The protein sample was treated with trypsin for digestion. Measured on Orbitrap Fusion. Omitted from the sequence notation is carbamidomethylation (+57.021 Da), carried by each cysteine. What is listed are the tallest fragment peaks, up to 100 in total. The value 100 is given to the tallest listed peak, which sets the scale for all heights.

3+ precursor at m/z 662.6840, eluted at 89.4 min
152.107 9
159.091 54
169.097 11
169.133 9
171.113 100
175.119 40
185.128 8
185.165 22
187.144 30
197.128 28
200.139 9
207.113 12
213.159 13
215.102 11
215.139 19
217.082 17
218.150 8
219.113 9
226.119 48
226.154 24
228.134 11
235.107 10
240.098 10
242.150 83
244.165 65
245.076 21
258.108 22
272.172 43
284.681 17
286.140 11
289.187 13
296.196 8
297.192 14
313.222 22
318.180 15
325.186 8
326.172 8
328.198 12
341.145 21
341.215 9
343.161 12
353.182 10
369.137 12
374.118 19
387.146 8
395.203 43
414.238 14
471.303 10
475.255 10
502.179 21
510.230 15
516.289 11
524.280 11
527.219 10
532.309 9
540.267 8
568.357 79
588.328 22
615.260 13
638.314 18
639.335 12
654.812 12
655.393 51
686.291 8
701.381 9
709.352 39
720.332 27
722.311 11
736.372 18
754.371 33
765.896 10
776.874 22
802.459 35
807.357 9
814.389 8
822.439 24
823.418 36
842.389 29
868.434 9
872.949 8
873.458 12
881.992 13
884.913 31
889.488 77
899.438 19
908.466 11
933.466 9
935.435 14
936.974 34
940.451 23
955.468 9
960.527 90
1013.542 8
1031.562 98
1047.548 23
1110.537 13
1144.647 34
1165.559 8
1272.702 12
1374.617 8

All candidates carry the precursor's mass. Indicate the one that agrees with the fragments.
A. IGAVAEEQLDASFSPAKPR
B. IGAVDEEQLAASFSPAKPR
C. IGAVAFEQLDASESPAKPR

Candidate B: IGAVDEEQLAASFSPAKPR. How many b and y ions does each candidate match? 17 for A, 25 for B and 14 for C.

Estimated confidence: 99%
Marked peaks:
y1: 175.119
y2: 272.172
y4: 471.303
y5: 568.357
y5^2: 284.681
y6: 655.393
y6^2: 328.198
y7: 802.459
y8: 889.488
y9: 960.527
y10: 1031.562
y10^2: 516.289
y11: 1144.647
y12: 1272.702
y13^2: 701.381
y14^2: 765.896
y15^2: 823.418
y16^2: 872.949
y17^2: 908.466
y18^2: 936.974
b2: 171.113
b3: 242.150
b4: 341.215
b8: 842.389
b9: 955.468
a4: 313.222
a8: 814.389
int(PA): 169.097
int(LA): 185.128
int(AK): 200.139
int(SF-CO): 207.113
int(VD): 215.102
int(DE-CO): 217.082
int(KP): 226.154
int(GAV): 228.134
int(SF): 235.107
int(EQ-H2O): 240.098
int(DE): 245.076
int(EQ): 258.108
int(AVD): 286.140
int(PAK): 297.192
int(GAVD): 343.161
int(DEE): 374.118
int(DEEQ): 502.179
y16^2+i: 873.458